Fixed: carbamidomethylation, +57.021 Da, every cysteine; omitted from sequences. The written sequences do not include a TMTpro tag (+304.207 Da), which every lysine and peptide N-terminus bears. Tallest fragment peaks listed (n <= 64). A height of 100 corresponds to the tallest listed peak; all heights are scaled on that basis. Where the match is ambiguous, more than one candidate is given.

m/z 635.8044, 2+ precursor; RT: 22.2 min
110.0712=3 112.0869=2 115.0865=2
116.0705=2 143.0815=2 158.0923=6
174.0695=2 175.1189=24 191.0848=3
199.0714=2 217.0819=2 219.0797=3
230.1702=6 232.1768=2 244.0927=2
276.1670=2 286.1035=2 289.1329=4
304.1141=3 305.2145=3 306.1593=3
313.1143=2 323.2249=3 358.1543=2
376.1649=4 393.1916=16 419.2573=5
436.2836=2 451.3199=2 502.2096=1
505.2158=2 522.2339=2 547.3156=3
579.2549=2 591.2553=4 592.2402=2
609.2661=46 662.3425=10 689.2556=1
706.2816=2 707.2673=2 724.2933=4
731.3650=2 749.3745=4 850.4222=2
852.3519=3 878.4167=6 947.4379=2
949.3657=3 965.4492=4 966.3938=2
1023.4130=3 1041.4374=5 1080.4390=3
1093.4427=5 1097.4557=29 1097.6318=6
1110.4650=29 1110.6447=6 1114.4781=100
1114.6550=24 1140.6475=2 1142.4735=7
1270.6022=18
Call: NQDSESMR (99%)
Theoretical neutral mass: 1269.5944 Da
Explained intensity: 41%
Bonds covered: 7 of 7
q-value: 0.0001
Protein: Pre-mRNA cleavage complex 2 protein Pcf11 (Pcf11, G3X9Z4)
Position in protein: 387-394
Measured neutral mass: 1269.594 Da
Order taken from the database: none
Annotated peaks:
imm. R-NH3 112.0869
y1-NH3 158.0923
y1 175.1189
int. SES-H2O 286.1035
y2-NH3 289.1329
int. SES 304.1141
whole tag 305.2145
y2 306.1593
y3-NH3 376.1649
y3 393.1916
b1 419.2573
y4 522.2339
b2 547.3156
y5-H2O 591.2553
y5-NH3 592.2402
y5 609.2661
b3 662.3425
y6-H2O 706.2816
y6-NH3 707.2673
y6 724.2933
b4-H2O 731.3650
b4 749.3745
a5 850.4222
y7 852.3519
b5 878.4167
b6-H2O 947.4379
b6 965.4492
parent 1270.6022

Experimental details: Sample organism: Mus musculus. Recorded for this sample: material: chondrocytes; extract: total protein (unenriched); fraction: 08. Proteins were subjected to digestion with trypsin. The measurements were made on Orbitrap Fusion Lumos.